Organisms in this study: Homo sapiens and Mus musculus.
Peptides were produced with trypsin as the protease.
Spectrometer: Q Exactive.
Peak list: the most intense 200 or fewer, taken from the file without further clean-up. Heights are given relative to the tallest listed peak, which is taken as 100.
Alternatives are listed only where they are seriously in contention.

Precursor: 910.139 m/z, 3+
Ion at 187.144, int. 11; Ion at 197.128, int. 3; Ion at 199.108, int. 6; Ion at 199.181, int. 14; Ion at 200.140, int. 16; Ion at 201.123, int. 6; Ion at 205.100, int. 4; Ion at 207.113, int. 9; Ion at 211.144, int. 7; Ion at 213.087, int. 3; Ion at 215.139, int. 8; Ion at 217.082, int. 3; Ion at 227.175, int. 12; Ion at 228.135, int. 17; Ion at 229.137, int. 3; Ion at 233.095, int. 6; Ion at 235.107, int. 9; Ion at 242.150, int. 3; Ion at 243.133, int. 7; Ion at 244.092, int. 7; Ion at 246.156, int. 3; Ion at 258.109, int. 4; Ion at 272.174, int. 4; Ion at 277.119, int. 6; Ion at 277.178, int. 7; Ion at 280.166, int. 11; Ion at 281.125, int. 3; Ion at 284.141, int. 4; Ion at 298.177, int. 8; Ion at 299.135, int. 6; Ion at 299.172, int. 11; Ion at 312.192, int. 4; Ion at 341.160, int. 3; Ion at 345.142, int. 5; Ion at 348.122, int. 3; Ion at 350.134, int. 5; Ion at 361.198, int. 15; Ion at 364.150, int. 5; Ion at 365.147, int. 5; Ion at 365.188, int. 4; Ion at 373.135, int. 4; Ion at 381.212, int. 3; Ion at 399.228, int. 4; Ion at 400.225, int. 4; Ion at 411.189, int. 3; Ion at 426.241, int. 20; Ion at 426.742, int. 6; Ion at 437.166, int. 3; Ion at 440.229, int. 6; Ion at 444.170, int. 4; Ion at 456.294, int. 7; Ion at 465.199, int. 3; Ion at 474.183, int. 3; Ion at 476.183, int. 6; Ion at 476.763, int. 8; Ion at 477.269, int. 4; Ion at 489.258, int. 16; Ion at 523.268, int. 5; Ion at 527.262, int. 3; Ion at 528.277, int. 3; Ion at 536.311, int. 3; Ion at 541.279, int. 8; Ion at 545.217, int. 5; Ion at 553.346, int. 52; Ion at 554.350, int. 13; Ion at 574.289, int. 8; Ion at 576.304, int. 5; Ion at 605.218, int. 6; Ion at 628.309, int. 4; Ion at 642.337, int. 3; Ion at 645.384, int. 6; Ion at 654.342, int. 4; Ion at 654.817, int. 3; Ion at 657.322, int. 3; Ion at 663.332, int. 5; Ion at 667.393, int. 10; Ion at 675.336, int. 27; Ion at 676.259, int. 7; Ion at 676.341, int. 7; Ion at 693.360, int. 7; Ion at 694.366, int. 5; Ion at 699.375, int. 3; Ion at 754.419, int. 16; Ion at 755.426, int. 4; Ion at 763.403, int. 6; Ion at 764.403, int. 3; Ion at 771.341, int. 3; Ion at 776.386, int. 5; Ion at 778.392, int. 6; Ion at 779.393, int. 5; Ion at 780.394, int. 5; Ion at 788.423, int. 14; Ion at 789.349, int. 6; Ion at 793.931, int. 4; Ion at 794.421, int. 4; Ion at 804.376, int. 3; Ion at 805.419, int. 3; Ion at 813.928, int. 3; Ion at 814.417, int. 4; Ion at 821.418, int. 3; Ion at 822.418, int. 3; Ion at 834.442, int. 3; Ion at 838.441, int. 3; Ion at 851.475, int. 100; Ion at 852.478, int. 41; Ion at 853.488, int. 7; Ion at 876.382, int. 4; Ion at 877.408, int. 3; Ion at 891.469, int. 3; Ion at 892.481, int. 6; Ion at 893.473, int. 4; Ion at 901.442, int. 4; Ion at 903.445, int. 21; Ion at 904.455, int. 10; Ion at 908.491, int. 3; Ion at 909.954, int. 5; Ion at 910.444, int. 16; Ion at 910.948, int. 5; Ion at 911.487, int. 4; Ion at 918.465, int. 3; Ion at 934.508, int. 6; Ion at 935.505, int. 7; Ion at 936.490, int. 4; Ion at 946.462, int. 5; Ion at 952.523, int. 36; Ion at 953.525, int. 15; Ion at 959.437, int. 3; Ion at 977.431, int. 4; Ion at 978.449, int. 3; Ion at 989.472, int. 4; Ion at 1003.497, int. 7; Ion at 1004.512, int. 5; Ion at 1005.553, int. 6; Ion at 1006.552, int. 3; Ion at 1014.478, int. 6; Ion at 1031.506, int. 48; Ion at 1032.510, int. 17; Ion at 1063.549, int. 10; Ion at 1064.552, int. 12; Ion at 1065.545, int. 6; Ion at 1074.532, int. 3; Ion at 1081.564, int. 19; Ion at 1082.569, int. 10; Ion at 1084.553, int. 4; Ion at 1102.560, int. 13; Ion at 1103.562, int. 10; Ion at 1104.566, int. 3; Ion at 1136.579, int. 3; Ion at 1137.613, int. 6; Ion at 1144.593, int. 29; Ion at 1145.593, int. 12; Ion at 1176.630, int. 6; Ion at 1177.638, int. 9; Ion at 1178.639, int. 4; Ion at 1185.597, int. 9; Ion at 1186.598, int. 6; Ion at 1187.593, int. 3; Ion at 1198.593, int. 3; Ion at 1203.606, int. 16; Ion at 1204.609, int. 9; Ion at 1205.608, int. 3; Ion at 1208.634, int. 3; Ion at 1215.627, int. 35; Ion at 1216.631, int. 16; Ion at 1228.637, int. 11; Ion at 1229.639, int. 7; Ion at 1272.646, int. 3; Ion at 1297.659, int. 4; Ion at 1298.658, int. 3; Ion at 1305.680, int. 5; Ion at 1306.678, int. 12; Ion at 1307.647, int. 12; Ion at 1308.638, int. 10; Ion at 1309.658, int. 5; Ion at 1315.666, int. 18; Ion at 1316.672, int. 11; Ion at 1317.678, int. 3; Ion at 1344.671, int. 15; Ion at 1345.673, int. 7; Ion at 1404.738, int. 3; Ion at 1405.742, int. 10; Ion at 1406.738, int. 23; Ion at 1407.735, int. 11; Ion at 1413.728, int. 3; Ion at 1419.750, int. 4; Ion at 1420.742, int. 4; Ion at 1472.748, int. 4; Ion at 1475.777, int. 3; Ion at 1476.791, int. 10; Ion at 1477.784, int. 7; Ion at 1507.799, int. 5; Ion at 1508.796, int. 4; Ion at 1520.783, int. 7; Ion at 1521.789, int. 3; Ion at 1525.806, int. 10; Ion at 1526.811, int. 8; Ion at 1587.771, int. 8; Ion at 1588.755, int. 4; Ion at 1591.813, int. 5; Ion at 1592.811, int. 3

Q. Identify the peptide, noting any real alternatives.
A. LLYGESPWGVTPISFETPSNPPLAR
Certainty: firm
Could also be: n/a

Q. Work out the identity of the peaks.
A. 199.108 internal TP, 199.181 a2, 201.123 internal VT, 207.113 internal SF-CO, 211.144 internal PI, 217.082 internal ES, 227.175 b2, 235.107 internal SF, 246.156 y2, 277.119 internal FE, 277.178 y5^2+, 280.166 internal VTP-H2O, 281.125 internal PSN-H2O, 284.141 internal PW, 298.177 internal VTP, 299.135 internal PSN, 312.192 internal TPI, 341.160 internal PWG, 350.134 internal YGE, 364.150 internal SFE, 426.241 y8^2+, 426.742 y8^2+ M+1, 437.166 internal YGES, 440.229 internal PWGV, 456.294 y4, 465.199 internal SFET, 476.763 y9^2+, 477.269 y9^2+ M+1, 541.279 y10^2+, 553.346 y5, 554.350 y5 M+1, 574.289 internal PISFE, 576.304 b5, 663.332 b6, 667.393 y6, 754.419 y7, 755.426 y7 M+1, 763.403 y14^2+, 780.394 y22^3+, 805.419 y15-NH3^2+, 813.928 y15^2+, 834.442 y8-NH3, 851.475 y8, 852.478 y8 M+1, 853.488 y8 M+2, 934.508 y9-H2O, 935.505 y9-NH3, 946.462 b8, 952.523 y9, 953.525 y9 M+1, 1003.497 b9, 1063.549 y10-H2O, 1064.552 y10-NH3, 1081.564 y10, 1082.569 y10 M+1, 1084.553 b10-H2O, 1102.560 b10, 1103.562 b10 M+1, 1104.566 b10 M+2, 1185.597 b11-H2O, 1186.598 b11-H2O M+1, 1187.593 b11-H2O M+2, 1203.606 b11, 1204.609 b11 M+1, 1205.608 b11 M+2, 1228.637 y11, 1229.639 y11 M+1, 1297.659 y12-H2O, 1298.658 y12-H2O M+1, 1315.666 y12, 1316.672 y12 M+1, 1317.678 y12 M+2, 1413.728 b13, 1507.799 y14-H2O, 1508.796 y14-H2O M+1, 1525.806 y14, 1526.811 y14 M+1
Likely also present: MTDQEAIQDLWQWR, charge 2, m/z 910.43; its peaks: 233.095 b2, 348.122 b3, 361.198 y2, 476.183 b4, 489.258 y3, 675.336 y4, 676.259 b6, 788.423 y5, 789.349 b7, 903.445 y6, 1031.506 y7, 1144.593 y8, 1215.627 y9, 1344.671 y10